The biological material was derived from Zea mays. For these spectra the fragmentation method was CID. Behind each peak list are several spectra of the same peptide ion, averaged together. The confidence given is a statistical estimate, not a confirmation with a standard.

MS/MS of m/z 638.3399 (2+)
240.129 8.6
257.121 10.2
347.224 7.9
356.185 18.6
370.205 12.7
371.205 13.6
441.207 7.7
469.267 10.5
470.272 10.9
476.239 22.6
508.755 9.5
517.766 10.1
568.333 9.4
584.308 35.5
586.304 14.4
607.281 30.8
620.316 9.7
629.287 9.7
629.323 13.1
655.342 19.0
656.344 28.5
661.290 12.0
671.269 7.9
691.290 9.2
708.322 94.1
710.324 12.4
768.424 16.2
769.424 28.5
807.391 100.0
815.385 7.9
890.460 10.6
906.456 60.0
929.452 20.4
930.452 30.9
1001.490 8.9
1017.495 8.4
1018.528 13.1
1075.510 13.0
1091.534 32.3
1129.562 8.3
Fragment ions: int AGQ = 257.121, int AGQV = 356.185, b4 = 370.205, y3-18 = 371.205, b5 = 469.267, y4 = 476.239, y9-18^2 = 508.755, y9^2 = 517.766, b6 = 568.333, y5 = 607.281, precursor-18^2 = 629.323, y6-17 = 691.290, y6 = 708.322, y7 = 807.391, y8 = 906.456, y9-17 = 1017.495, y10 = 1091.534, b11 = 1129.562
Shortlist: {"LAGQVVTMSQNK": "99%"}
Modifications: none
Molecular formula: C53H94N16O18S
Monoisotopic mass: 1274.6653 Da
Matched intensity: 59%
Order not shown by the fragments: L1-A2, S9-N11